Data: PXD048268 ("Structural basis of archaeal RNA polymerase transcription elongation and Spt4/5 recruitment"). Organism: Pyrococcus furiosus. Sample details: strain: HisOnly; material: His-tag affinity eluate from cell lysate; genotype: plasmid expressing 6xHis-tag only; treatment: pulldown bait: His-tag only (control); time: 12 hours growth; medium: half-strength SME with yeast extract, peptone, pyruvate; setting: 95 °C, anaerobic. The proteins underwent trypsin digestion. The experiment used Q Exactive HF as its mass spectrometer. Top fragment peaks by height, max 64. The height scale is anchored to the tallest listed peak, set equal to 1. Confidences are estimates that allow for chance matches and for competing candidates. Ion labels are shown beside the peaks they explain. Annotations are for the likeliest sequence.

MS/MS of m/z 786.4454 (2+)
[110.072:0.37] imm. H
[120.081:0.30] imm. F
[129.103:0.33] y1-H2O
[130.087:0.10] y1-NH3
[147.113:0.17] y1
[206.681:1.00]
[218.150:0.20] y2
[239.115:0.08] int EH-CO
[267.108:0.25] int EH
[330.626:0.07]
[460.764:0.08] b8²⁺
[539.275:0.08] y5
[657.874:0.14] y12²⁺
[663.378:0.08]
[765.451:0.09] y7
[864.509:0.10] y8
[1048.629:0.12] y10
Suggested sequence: KEHEALVLLSSFAK (prob. 99%)
Chemical formula: C72H118N18O21
Monoisotopic mass: 1570.8719 Da
Bonds covered: 8 of 13
Species: Pyrococcus furiosus
Observed mass: 1570.876 Da
Stretches of unproven order: K1-E2, H3-E4, A5-L6, S10-F12